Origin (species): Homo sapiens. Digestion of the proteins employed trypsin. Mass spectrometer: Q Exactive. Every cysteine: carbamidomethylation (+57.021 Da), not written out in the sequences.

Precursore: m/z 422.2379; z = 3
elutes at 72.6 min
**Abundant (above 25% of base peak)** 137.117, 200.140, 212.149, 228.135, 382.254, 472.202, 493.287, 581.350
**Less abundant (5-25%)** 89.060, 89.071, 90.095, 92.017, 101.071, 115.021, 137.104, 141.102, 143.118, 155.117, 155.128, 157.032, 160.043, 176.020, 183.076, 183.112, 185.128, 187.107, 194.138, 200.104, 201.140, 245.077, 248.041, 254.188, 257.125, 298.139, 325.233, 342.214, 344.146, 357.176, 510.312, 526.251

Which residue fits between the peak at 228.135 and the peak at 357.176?
Measured gap 129.041 versus residue mass 129.043: a match to glutamate (E).

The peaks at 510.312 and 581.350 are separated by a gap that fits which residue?
The gap amounts to 71.038; the matching residue is alanine (A) at residue mass 71.037.

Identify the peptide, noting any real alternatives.
NIEDVIAQGIGK[Label:13C(6)15N(2)]
ID confidence: 0.99
Other candidates: none close

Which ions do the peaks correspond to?
155.13: y1
212.15: y2
325.23: y3
382.25: y4
510.31: y5
581.35: y6
228.14: b2
357.18: b3
472.20: b4
137.12: y1-H2O
194.14: y2-H2O
493.29: y5-NH3
200.14: a2
185.13: int IA
200.10: int AQ
245.08: int ED
257.13: int AQG
344.15: int EDV
101.07: immonium Q
201.14: a2 iso1